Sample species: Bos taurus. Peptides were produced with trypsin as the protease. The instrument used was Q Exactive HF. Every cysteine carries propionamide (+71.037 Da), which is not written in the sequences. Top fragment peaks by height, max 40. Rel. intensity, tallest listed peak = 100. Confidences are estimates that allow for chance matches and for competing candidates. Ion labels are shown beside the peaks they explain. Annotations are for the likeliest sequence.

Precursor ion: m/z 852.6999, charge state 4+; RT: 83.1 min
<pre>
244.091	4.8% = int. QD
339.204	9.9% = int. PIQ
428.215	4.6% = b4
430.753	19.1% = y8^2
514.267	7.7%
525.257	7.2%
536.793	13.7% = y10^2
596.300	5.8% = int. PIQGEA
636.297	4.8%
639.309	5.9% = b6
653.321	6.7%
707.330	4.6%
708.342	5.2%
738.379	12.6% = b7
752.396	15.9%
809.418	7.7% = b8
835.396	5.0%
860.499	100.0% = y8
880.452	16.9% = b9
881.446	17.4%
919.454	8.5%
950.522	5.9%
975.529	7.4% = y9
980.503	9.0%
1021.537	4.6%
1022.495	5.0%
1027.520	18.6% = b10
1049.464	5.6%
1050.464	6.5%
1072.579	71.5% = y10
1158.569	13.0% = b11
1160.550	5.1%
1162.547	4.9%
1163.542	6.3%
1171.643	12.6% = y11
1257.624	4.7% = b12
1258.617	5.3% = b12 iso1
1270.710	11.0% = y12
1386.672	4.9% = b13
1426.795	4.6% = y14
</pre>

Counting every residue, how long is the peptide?
33 amino acid residues.

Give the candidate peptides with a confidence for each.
{"ALQDPNVAAFMVEPIQGEAGVVVPDPGYLVGVR": 0.99}

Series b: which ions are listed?
b4, b6, b7, b8, b9, b10, b11, b12 and b13.